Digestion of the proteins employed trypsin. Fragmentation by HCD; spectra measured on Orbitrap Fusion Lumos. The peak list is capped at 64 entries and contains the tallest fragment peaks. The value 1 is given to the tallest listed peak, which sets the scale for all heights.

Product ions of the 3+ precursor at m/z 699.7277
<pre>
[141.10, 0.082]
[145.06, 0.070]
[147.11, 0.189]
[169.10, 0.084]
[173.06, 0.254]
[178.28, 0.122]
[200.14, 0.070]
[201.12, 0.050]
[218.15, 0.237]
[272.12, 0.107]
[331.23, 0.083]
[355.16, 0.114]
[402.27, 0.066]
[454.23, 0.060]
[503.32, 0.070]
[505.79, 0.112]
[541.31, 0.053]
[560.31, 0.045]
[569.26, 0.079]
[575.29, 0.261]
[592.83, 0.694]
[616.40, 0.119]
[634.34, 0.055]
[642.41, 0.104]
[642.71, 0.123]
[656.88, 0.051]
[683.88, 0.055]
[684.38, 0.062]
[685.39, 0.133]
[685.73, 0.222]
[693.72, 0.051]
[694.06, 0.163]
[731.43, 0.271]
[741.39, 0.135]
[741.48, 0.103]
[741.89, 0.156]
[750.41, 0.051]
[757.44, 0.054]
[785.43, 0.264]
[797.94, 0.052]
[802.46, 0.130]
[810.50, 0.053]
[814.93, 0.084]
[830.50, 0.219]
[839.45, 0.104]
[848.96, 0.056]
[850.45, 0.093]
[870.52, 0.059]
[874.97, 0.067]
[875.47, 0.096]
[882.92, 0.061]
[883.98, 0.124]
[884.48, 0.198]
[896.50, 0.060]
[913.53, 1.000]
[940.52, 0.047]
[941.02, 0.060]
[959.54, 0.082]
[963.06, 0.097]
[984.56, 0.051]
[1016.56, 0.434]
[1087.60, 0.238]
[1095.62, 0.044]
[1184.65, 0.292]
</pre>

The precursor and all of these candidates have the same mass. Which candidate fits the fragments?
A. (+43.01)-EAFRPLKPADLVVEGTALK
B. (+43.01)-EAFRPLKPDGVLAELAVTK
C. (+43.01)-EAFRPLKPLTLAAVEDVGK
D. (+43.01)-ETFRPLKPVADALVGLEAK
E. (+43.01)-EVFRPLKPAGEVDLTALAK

Chosen: E ((+43.01)-EVFRPLKPAGEVDLTALAK). Matched b and y ions: 5 for A, 5 for B, 4 for C, 5 for D and 28 for E.

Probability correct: 0.90
Peaks accounted for:
- 147.11: y1
- 218.15: y2
- 331.23: y3
- 402.27: y4
- 503.32: y5
- 616.40: y6
- 731.43: y7
- 830.50: y8
- 959.54: y9
- 1016.56: y10
- 1087.60: y11
- 1184.65: y12
- 592.83: y12++
- 656.88: y13++
- 963.06: y18++
- 173.06: b1
- 272.12: b2
- 575.29: b4
- 785.43: b6
- 913.53: b7
- 505.79: b8++
- 541.31: b9++
- 634.34: b11++
- 683.88: b12++
- 741.39: b13++
- 797.94: b14++
- 883.98: b16++
- 940.52: b17++
- 200.14: y2-H2O
- 201.12: y2-NH3
- 896.50: b7-NH3
- 839.45: b15-H2O++
- 874.97: b16-H2O++
- 875.47: b16-NH3++
- 145.06: a1
- 757.44: a6
- 693.72: prec-H2O+++
- 694.06: prec-NH3+++
- 141.10: int PA-CO
- 169.10: int PA
- 355.16: int PAGE
- 454.23: int PAGEV
- 569.26: int PAGEVD
- 684.38: b12++ M+1
- 741.89: b13++ M+1
- 884.48: b16++ M+1
- 941.02: b17++ M+1